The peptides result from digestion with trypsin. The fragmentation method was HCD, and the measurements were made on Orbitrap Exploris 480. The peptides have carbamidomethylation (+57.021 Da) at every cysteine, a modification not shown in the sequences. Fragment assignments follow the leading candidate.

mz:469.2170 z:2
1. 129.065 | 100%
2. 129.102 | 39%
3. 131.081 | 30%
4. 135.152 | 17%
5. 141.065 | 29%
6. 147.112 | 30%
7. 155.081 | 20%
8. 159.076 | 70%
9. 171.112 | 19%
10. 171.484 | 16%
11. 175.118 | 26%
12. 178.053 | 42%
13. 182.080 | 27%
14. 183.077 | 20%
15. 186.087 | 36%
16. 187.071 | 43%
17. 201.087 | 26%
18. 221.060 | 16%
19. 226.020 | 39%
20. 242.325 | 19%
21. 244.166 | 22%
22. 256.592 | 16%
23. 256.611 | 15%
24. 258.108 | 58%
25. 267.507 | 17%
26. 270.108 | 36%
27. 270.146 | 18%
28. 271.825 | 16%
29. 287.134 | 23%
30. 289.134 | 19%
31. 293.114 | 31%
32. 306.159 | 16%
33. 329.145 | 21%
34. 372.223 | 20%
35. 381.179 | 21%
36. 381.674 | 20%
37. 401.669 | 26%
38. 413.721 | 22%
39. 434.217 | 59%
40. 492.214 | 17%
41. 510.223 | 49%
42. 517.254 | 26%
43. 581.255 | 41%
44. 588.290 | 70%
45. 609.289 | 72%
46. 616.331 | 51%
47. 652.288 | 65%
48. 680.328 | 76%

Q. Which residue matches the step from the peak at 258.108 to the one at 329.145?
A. Delta = 71.037; match: alanine (A) (residue mass 71.037).

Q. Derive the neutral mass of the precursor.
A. By the relation M = (m/z − 1.00728) × 2, M is 936.419 Da.

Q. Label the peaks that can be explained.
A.
m/z 147.112: y1
m/z 381.179: y3
m/z 510.223: y4
m/z 609.289: y5
m/z 680.328: y6
m/z 129.065: b2
m/z 258.108: b3
m/z 329.145: b4
m/z 129.102: y1-H2O
m/z 492.214: y4-H2O
m/z 616.331: y6-CH4SO

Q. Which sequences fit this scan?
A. AGEAVEM[Oxidation]SK [99%]

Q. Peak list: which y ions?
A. y1, y3, y4, y5 and y6.

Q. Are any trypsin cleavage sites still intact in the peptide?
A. No, none.

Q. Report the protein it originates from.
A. (rape) hypothetical protein (DARMORV10_C04P69790.1, A0A816K7S8, Brassica napus), residues 474 to 482 (other genes whose proteins hold it: 4).